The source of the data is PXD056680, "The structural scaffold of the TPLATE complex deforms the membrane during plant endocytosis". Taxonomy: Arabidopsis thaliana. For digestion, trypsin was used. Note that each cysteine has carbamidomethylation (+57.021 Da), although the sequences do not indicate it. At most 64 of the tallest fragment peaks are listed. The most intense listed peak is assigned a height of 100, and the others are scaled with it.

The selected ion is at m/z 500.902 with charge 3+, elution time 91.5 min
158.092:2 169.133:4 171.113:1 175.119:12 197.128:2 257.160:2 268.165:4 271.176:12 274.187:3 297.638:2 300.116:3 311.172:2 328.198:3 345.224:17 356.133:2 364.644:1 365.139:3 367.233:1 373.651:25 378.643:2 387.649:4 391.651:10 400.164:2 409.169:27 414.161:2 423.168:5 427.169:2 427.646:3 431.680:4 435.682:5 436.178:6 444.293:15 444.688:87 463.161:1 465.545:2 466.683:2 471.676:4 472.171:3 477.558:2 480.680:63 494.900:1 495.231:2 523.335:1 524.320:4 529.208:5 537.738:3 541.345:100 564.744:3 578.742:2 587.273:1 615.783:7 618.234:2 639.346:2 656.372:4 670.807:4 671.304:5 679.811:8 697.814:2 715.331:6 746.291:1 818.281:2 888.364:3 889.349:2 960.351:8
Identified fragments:
175.119	y(1)+ +R
274.187	y(2)+ +V
345.224	y(3)+ +A
444.293	y(4)+ +V
541.345	y(5)+ +P
271.176	y(5)++
537.738	y(9)++
587.273	y(10)++ +V
615.783	y(11)++ +G
679.811	y(12)++ +Q
715.331	y(13)++ +A
960.351	b(9)+
158.092	y(1)-NH3+
257.160	y(2)-NH3+
328.198	y(3)-NH3+
524.320	y(5)-NH3+
578.742	y(10)-NH3++
670.807	y(12)-H2O++
671.304	y(12)-NH3++
494.900	prec-H2O+++
495.231	prec-NH3+++
169.133	internal PV-CO
171.113	internal VA
197.128	internal PV
268.165	internal PVA
367.233	internal PVAV
Assignment: AAQGVFFADPVAVR plus an iron(III) ion in place of three protons (+52.911 Da), site not determined
Confidence: good, 90%
Runners-up: none close